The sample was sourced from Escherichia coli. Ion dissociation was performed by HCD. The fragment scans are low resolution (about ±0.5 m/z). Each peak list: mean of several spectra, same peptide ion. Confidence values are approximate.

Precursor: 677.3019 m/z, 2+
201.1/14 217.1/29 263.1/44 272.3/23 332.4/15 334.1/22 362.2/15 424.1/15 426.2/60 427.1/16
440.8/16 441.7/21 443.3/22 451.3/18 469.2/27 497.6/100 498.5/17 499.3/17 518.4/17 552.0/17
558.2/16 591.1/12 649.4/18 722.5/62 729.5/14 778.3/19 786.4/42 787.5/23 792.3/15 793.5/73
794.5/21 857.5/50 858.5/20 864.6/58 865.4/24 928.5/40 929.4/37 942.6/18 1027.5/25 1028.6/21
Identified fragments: {"y(3)+": 469.2, "y(5)+": 729.5, "y(6)+": 786.4, "y(7)+": 857.5, "y(8)+": 928.5, "b(2)+": 263.1, "b(3)+": 426.2, "y(3)-H2O+": 451.3, "b(3)+ isotope": 427.1, "y(6)+ isotope": 787.5, "y(7)+ isotope": 858.5}
Shortlist: {"M[Oxidation]DYAAGFIFM[Oxidation]R": "almost certain"}
PTMs: oxidation on M1 and oxidation on M10
Formula: C61H88N14O17S2
Calculated monoisotopic mass: 1352.5893 Da
Matched intensity: 31%
Bonds covered: 6 of 10
Source protein: Enterobactin synthase component F (entF, P11454)
Location: 267-277
Stretches of unproven order: M1-D2, F7-I8, F9-R11